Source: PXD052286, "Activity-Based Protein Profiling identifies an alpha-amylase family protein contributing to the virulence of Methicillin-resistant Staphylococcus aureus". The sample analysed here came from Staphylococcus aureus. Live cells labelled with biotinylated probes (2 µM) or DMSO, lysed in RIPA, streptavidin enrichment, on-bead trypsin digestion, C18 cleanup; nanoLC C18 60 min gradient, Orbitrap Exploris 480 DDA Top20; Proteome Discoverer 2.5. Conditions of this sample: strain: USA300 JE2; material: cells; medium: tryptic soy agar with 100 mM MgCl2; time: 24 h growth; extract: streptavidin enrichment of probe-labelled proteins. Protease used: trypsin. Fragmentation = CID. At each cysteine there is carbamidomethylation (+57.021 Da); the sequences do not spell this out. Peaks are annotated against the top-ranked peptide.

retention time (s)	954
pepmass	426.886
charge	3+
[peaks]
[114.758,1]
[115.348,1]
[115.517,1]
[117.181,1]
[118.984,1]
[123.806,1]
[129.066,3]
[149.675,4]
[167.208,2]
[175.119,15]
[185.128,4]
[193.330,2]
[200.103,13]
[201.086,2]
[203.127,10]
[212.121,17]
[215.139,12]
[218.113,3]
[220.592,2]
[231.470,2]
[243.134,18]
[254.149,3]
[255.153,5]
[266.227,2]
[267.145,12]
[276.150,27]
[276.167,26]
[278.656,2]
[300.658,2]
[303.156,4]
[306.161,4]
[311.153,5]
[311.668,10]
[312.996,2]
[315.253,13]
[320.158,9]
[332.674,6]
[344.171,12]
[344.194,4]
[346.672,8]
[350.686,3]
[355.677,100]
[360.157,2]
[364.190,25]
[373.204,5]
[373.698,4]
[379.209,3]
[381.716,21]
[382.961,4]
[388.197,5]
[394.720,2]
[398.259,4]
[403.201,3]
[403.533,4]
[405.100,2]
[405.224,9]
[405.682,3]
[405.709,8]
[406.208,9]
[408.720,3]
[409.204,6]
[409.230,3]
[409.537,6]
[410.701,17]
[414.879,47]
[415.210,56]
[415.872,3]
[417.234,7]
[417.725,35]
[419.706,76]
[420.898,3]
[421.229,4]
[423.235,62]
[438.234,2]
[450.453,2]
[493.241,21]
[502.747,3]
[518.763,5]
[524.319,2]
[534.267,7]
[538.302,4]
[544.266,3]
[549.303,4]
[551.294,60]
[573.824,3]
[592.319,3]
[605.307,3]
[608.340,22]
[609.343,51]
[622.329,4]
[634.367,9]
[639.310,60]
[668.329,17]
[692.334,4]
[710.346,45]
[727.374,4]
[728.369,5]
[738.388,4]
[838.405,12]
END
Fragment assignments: y1+ +R = 175.119, y2+ +T = 276.167, y3+ +F = 423.235, y3++ = 212.121, y4+ +Q = 551.294, y4++ = 276.150, y5+ +A = 622.329, y5++ = 311.668, y8++ +REE = 518.763, b2+ +EL = 243.134, y3-H2O+ = 405.224, y3-NH3+ = 406.208, y4-NH3+ = 534.267, y4-H2O++ = 267.145, y5-NH3+ = 605.307, y5-NH3++ = 303.156, b5-H2O+ = 639.310, b5-H2O++ = 320.158, b6-H2O+ = 710.346, b6-H2O++ = 355.677, b7-H2O+ = 838.405, b7-H2O++ = 419.706, b8-H2O++ = 493.241, a2+ = 215.139, int(AQ) = 200.103, int(EA) = 201.086
Possible sequences:
#1 ELREEAQFTR [secure]
Precursor neutral mass: 1277.636 Da | Residues the ladder does not order: E1-L2, R3-E5